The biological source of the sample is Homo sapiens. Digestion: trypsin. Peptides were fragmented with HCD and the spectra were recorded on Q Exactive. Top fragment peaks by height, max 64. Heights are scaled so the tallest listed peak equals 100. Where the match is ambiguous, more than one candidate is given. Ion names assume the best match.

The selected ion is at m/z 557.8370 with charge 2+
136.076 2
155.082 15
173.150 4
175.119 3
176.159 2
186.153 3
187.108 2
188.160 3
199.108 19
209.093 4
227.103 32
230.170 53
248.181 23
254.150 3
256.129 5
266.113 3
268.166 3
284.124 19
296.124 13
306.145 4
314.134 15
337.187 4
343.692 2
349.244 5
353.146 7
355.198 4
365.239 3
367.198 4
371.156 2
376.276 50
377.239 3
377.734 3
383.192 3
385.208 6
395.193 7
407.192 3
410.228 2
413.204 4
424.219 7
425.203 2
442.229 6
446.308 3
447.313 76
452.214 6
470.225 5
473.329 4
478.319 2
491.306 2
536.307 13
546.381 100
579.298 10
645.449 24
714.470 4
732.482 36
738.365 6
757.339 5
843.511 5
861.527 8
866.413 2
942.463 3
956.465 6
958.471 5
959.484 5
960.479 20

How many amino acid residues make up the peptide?
Its length is 9 residues.

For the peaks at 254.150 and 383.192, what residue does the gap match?
The residue mass of glutamate (E) is 129.043, which matches the gap of 129.042.

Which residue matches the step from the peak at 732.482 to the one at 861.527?
Peak-to-peak difference 129.045; matches glutamate (E), residue mass 129.043.

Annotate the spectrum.
376.276 y1 +K(tmt); 447.313 y2 +A; 546.381 y3 +V; 645.449 y4 +V; 732.482 y5 +S; 861.527 y6 +E; 254.150 b3 +VGP; 383.192 b4 +E; 470.225 b5 +S; 714.470 y5-H2O; 843.511 y6-H2O; 452.214 b5-H2O; 355.198 a4; 442.229 a5; 155.082 int GP; 187.108 int SV; 199.108 int PE-CO; 209.093 int PE-H2O; 227.103 int PE; 266.113 int GPE-H2O; 284.124 int GPE; 296.124 int PES-H2O; 314.134 int PES; 371.156 int GPES; 413.204 int PESV; 230.170 tag ion

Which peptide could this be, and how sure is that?
VGPESVVAK(tmt)
Assignment confidence: near certain, 99%

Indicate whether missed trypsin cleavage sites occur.
None were missed.

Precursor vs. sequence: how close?
Referenced to the computed m/z of 557.8371, the error is -0.2 ppm.

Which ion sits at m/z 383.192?
m/z 383.192 = b4; the first 4 residues (VGPE), charge 1+.

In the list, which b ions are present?
b3, b4 and b5.